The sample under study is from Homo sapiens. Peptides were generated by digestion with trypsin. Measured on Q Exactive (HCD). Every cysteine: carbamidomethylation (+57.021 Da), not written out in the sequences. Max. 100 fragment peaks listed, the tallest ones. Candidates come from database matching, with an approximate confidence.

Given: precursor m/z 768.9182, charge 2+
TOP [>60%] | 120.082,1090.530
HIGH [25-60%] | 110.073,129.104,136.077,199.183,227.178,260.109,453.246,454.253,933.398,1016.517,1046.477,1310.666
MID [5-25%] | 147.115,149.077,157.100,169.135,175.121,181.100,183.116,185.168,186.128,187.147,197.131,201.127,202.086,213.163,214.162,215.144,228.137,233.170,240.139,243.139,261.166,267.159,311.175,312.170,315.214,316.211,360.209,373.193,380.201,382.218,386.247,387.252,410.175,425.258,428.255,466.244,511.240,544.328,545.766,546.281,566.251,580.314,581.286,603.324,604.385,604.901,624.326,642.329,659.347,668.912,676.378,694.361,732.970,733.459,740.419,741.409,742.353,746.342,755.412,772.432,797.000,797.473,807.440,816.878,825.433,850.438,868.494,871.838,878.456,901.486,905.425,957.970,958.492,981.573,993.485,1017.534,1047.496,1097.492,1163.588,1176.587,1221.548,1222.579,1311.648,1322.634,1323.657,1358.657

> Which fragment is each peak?
* 175.121 = y1 +R
* 360.209 = y4 +GGA
* 544.328 = y6 +AI
* 659.347 = y7 +D
* 772.432 = y8 +I
* 901.486 = y9 +E
* 1016.517 = y10 +D
* 1163.588 = y11 +F
* 1310.666 = y12 +F
* 227.178 = b2 +LI
* 878.456 = b7
* 993.485 = b8 +D
* 642.329 = y7-NH3
* 755.412 = y8-NH3
* 199.183 = a2
* 228.137 = IGG internal
* 410.175 = FFD internal
* 120.082 = imm F

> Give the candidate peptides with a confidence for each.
{"LIFFDEIDAIGGAR": 0.99}

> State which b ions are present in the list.
b2, b7 and b8.

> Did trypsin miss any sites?
Missed cleavages: none.

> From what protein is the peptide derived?
26S proteasome regulatory subunit 7 (PSMC2, P35998), residues 271 to 284.